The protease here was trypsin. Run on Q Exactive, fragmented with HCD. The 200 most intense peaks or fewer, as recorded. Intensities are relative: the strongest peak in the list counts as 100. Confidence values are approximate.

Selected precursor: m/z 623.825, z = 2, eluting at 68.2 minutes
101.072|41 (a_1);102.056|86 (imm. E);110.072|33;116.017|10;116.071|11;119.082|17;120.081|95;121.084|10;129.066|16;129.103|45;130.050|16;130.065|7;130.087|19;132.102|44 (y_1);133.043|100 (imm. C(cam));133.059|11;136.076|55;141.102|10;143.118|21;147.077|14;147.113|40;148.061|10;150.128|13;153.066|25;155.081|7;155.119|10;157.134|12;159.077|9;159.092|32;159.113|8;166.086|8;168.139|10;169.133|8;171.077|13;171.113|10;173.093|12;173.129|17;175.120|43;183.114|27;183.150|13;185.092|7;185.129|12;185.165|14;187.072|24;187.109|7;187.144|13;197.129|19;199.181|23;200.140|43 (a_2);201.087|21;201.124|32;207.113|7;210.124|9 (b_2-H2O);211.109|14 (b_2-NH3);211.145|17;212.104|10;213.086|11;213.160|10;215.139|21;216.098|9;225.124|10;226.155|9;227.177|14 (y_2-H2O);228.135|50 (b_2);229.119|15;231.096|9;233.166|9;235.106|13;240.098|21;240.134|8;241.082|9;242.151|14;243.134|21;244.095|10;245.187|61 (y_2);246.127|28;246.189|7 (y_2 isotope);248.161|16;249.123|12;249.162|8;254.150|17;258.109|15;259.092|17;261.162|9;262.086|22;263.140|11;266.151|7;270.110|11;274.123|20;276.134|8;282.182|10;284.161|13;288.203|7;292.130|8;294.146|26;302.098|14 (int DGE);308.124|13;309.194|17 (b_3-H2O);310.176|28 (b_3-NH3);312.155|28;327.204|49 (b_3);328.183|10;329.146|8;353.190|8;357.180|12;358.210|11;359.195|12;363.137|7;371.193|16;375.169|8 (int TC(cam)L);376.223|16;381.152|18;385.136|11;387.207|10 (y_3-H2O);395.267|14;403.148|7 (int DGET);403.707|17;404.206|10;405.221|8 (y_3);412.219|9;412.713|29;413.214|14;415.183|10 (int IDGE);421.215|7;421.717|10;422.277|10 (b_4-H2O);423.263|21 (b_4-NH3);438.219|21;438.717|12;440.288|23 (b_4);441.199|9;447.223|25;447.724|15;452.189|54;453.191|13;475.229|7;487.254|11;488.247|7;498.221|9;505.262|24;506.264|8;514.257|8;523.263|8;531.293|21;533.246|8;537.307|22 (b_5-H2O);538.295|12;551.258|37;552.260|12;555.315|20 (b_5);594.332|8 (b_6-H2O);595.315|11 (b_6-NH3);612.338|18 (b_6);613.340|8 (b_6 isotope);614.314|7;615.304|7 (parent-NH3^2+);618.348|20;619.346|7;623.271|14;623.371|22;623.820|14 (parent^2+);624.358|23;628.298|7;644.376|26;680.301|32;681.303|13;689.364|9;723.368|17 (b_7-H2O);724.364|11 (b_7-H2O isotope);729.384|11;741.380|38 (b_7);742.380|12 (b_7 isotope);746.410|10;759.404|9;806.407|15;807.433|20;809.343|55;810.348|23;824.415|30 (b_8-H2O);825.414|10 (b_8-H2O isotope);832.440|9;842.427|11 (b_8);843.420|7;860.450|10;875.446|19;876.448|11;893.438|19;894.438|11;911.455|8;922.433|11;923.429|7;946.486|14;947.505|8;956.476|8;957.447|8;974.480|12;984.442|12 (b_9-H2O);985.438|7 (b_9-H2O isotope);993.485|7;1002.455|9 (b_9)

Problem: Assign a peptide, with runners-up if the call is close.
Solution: QVVIDGETC(cam)LL (99%)

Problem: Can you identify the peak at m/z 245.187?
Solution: The ion y_2 accounts for m/z 245.187: the last 2 residues (LL), charge 1+.

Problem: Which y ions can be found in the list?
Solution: y1, y2 and y3.